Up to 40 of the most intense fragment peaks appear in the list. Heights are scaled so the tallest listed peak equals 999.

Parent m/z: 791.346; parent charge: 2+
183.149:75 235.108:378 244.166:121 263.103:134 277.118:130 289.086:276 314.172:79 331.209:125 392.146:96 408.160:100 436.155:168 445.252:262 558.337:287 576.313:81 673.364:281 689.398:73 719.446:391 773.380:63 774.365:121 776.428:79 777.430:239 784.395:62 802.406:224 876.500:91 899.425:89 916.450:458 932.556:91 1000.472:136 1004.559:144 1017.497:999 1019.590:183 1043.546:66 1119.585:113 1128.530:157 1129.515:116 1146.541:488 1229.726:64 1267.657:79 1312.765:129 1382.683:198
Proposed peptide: (+42.01)-MDFETNEDINGVR 99%
Formula: C65H100N18O26S; Matched intensity: 67%; Bond coverage: 9 of 12; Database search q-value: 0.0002; From protein: Protein transport protein SEC23 (SEC23, P15303); Protein positions: 1-13; Taxon: Saccharomyces cerevisiae; Observed mass: 1580.677 Da; Order taken from the database: M1-D2, G11-R13
Explained peaks:
y3: 331.209
y4: 445.252
y5: 558.337
y6: 673.364
y7: 802.406
y8: 916.450
y9: 1017.497
y10: 1146.541
b2: 289.086
b3: 436.155
y7-H2O: 784.395
y8-NH3: 899.425
y9-NH3: 1000.472
y10-H2O: 1128.530
y10-NH3: 1129.515
a3: 408.160
internal DF-CO: 235.108
internal DF: 263.103
internal FE: 277.118
internal DFE: 392.146

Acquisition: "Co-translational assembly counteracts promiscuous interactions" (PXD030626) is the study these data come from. Organism(s): Saccharomyces cerevisiae. Experimental condition: material: affinity pull-down eluate. Proteins were subjected to digestion with trypsin. Which instrument? Orbitrap Fusion Lumos. Fragment peaks have been charge-reduced to 1+ wherever their charge could be determined.